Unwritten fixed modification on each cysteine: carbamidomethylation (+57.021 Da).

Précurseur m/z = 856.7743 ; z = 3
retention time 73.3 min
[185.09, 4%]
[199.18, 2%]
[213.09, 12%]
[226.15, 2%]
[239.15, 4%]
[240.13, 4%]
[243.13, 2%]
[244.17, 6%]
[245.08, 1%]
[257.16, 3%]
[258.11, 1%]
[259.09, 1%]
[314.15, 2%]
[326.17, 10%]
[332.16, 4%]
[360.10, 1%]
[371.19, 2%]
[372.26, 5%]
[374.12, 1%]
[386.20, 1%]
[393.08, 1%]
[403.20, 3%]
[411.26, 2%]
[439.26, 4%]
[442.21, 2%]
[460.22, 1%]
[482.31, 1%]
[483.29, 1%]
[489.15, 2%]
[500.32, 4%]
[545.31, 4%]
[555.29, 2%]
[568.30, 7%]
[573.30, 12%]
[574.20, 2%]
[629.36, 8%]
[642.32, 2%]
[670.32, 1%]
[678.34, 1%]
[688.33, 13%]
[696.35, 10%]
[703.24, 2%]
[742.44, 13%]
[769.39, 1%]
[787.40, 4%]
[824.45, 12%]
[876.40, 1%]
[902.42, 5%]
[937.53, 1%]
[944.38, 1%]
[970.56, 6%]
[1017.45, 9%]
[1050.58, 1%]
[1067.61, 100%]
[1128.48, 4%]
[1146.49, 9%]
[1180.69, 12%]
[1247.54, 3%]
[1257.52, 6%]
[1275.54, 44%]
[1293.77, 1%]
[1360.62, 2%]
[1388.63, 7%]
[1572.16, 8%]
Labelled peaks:
1067.61	y9
1275.54	b12
742.44	y6
688.33	b7
573.30	b6
213.09	int PD
1180.69	y10
326.17	int IPD
696.35	int PDILEQ
1146.49	b11
1017.45	b10
629.36	y5
568.30	int PDILE
1388.63	b13
970.56	y8
244.17	y2
1257.52	b12-H2O
902.42	b9
372.26	y3
1128.48	b11-H2O
185.09	b2
787.40	b8
439.26	int IIPD
500.32	y4
545.31	a6
332.16	b3
1247.54	a12
403.20	b4
257.16	int QK
226.15	y2-H2O
371.19	int LEQ
555.29	b6-H2O
489.15	int DDEE
314.15	b3-H2O
243.13	int EI
442.21	b5-H2O
1360.62	a13
460.22	b5
374.12	int DEE
386.20	int EQK
670.32	b7-H2O
258.11	int EQ
259.09	int EE
482.31	y4-H2O
483.29	y4-NH3
1050.58	y9-NH3
1293.77	y11
769.39	b8-H2O
360.10	int DDE
245.08	int DE
Proposed peptides:
1. PSFAGLDVDDEEIIPDILEQKPK (confidence 99%)
Modifications: none | Elemental formula: C115H182N26O40 | Monoisotopic mass: 2567.3007 Da | Matched intensity: 89% | Bonds covered: 19 of 22 | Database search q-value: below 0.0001 | Source protein: Eukaryotic translation initiation factor 3 subunit B (A0A3Q0KGE3)

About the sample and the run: Taxon: Schistosoma mansoni. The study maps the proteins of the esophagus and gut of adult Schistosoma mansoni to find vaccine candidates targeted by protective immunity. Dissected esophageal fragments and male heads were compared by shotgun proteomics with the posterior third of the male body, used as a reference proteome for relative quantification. The proteins underwent trypsin digestion.